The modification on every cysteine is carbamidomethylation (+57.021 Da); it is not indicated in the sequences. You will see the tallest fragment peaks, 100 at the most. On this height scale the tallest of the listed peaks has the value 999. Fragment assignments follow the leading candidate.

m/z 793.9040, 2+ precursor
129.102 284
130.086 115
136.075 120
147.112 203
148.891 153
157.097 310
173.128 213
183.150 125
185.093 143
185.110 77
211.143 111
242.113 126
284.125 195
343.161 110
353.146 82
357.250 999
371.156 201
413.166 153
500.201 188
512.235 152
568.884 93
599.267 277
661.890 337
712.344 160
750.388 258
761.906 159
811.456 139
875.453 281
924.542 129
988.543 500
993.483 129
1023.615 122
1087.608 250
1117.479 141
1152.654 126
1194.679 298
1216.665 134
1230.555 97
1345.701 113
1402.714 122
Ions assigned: [(357.250, "y3+"), (988.543, "y8+"), (157.097, "a2+"), (129.102, "y1-H2O+"), (875.453, "y7+"), (599.267, "b6+"), (750.388, "y13++"), (1087.608, "y9+"), (147.112, "y1+"), (371.156, "b4+"), (284.125, "int(PGE)"), (500.201, "b5+"), (712.344, "b7+"), (761.906, "precursor-CH4SO++"), (413.166, "int(PGEE)"), (512.235, "int(PGEEV)"), (185.093, "b2+"), (1117.479, "b10+"), (811.456, "y7-CH4SO+"), (1216.665, "y10+"), (924.542, "y8-CH4SO+"), (1152.654, "y10-CH4SO+"), (242.113, "b3+"), (183.150, "int(IP-CO)"), (1402.714, "y12+"), (1023.615, "y9-CH4SO+"), (130.086, "y1-NH3+"), (1345.701, "y11+"), (211.143, "int(IP)"), (343.161, "a4+"), (1230.555, "b11+"), (353.146, "b4-H2O+")]
Interpretation: SPGEEVIEM(+15.99)EIPLK
Confidence in the match: 0.99
Close rivals: n/a
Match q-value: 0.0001
Precursor neutral mass: 1585.793 Da
Order not shown by the fragments: E8-E10, P12-L13

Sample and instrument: The sample is from Lathyrus oleraceus. Sample details: material: chloroplast membrane fraction; extract: sucrose gradient membrane fraction, in-gel tryptic digest. The enzyme used for digestion was trypsin. Instrument: Orbitrap Eclipse.